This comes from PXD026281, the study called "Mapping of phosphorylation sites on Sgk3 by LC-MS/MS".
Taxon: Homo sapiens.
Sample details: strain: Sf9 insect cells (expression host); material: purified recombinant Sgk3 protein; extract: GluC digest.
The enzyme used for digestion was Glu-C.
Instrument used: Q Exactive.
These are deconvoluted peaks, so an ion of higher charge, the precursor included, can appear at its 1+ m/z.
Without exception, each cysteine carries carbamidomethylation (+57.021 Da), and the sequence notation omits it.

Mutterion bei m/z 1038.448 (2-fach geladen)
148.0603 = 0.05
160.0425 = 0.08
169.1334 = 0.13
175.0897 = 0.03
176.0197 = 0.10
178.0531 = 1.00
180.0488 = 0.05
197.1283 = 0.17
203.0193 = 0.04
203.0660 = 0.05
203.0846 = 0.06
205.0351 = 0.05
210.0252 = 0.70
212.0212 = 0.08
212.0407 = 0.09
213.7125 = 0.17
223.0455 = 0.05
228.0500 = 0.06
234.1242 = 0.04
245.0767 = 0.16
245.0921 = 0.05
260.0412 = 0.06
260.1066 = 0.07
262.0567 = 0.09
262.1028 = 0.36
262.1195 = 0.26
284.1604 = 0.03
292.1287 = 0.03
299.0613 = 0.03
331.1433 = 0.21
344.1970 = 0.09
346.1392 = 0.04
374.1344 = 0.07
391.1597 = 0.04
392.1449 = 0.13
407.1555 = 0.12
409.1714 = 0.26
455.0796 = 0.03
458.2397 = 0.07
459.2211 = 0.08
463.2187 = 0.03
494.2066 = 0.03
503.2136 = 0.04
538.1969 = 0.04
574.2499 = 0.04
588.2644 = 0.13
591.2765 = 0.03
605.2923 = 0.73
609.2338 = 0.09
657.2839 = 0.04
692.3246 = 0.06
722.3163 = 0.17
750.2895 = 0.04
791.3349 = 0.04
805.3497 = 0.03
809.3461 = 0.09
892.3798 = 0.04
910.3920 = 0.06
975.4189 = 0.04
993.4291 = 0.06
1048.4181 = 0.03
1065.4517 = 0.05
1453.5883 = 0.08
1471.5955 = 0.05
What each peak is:
  148.0603 y1 +E
  262.1028 y2 +N
  409.1714 y3 +F
  605.2923 y5 +PV
  692.3246 y6 +S
  1065.4517 y11
  203.0846 b2 +AM
  331.1433 b3 +Q
  494.2066 b4 +Y
  609.2338 b5 +D
  722.3163 b6 +L
  809.3461 b7 +S
  910.3920 b8 +T
  1471.5955 b15
  245.0767 y2-NH3
  391.1597 y3-H2O
  392.1449 y3-NH3
  588.2644 y5-NH3
  1048.4181 y11-NH3
  791.3349 b7-H2O
  892.3798 b8-H2O
  993.4291 b9-H2O
  1453.5883 b15-H2O
  175.0897 a2
  169.1334 int PV-CO
  197.1283 int PV
  203.0660 int N[Deamidated]S
  234.1242 int FN-CO
  260.1066 int MQ
  262.1195 int FN
  284.1604 int SPV
  292.1287 int QY
  344.1970 int PVF
  407.1555 int QYD
  458.2397 int PVFN
  538.1969 int MQYD
What it could be:
1. AMQYDLSTTGGN[Deamidated]SGSPVFNE (confidence 95%)
Modified residues: deamidation on N12
Chemical formula: C87H130N22O35S
Calculated mass: 2074.8790 Da
Cleavages seen: 13 of 19
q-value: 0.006
Precursor neutral mass: 2074.881 Da
Order not fixed by the main ion series: A1-M2, G10-G14, P16-V17